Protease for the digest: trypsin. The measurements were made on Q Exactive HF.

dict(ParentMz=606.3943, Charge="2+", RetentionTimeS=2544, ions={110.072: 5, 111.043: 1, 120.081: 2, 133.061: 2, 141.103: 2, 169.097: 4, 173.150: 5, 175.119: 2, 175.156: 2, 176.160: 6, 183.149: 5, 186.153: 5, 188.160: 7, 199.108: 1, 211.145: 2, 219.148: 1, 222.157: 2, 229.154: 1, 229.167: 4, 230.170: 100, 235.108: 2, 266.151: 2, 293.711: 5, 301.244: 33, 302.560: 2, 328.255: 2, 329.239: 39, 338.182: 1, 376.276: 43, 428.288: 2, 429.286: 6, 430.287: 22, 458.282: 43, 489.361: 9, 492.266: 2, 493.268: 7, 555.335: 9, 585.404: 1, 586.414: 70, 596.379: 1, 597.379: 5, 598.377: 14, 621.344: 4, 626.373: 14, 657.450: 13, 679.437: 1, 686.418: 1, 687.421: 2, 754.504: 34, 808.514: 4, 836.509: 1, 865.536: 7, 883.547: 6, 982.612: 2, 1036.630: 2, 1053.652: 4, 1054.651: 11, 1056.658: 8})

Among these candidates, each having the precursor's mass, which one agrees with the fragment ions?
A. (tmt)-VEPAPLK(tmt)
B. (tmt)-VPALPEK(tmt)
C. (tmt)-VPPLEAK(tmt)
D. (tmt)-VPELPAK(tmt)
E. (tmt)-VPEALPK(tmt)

A fits best.

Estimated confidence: 99%
Marked peaks: int PA-CO = 141.103, int PA = 169.097, int PL-CO = 183.149, int PL = 211.145, cleaved tag = 230.170, int PAP = 266.151, a1 = 301.244, b1 = 329.239, y1 = 376.276, a2 = 430.287, b2 = 458.282, y2 = 489.361, b3 = 555.335, y3 = 586.414, a4 = 598.377, b4 = 626.373, y4 = 657.450, y5 = 754.504, a6 = 808.514, b6 = 836.509, y6-H2O = 865.536, y6 = 883.547